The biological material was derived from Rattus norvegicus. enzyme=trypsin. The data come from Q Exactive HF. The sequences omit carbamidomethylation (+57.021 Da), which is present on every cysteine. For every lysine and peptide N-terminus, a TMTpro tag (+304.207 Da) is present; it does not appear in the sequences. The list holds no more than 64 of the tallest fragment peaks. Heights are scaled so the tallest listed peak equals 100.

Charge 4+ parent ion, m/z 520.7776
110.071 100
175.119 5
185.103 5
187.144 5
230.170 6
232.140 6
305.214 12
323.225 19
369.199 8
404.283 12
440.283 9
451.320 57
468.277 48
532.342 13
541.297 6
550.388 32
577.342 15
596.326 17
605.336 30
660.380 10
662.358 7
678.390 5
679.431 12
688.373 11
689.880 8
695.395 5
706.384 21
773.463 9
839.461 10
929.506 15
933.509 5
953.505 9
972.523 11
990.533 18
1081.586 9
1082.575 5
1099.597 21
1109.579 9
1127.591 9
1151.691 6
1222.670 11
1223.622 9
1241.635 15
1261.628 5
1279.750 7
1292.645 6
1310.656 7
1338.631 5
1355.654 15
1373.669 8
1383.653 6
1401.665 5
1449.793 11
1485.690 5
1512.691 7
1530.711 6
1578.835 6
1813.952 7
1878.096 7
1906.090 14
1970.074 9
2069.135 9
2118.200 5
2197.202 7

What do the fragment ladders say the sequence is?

With a charge of 4+, the precursor at m/z 520.7776 amounts to 2079.081 Da as a neutral molecule.

The y series goes from the C-terminus, and its starting value is water plus a proton (19.018):
y1 451.320: +432.302 = K(+304.21)
y2 550.388: +99.068 = V
y3 679.431: +129.043 = E
y4 839.461: +160.030 = C(+57.02)
y5 953.505: +114.044 = N
y 1261.628: +308.123 = a gap (residues unknown)
Difference between MH+ and the last y ion: 818.46 = a gap (residues unknown)

b ions, from the N-terminus, starting at a proton (1.007):
b1 468.277: +467.270 = Y with the terminal +304.21
b2 605.336: +137.059 = H
b3 706.384: +101.048 = T
b5 933.509: +227.125 = perhaps A + R, or L/I + N, or Q + V (order unknown)
b6 990.533: +57.024 = G
b7 1127.591: +137.058 = H
b8 1241.635: +114.044 = N
b9 1401.665: +160.030 = C(+57.02)
b10 1530.711: +129.046 = E
How far from the last b ion to MH+ minus water? 531.37 = perhaps K(+304.21) + V (order unknown)

Across the two ladders, b 706.384 to the complement of y 1261.628: 113.08 = L/I
Across the two ladders, b 933.509 to the complement of y 1261.628: 114.04 = N

Peptide match YHTINGHNCEVK; calc. mass 2079.082 Da. The ladders do not distinguish L from I.

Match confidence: 99%
Fragment assignments:
- 110.071: imm. H
- 305.214: tag ion
- 440.283: a1
- 451.320: y1
- 468.277: b1
- 550.388: y2
- 577.342: a2
- 605.336: b2
- 678.390: a3
- 679.431: y3
- 688.373: b3-H2O
- 706.384: b3
- 839.461: y4
- 933.509: b5
- 953.505: y5
- 972.523: b6-H2O
- 990.533: b6
- 1099.597: a7
- 1109.579: b7-H2O
- 1127.591: b7
- 1223.622: b8-H2O
- 1241.635: b8
- 1261.628: y8
- 1373.669: a9
- 1383.653: b9-H2O
- 1401.665: b9
- 1512.691: b10-H2O
- 1530.711: b10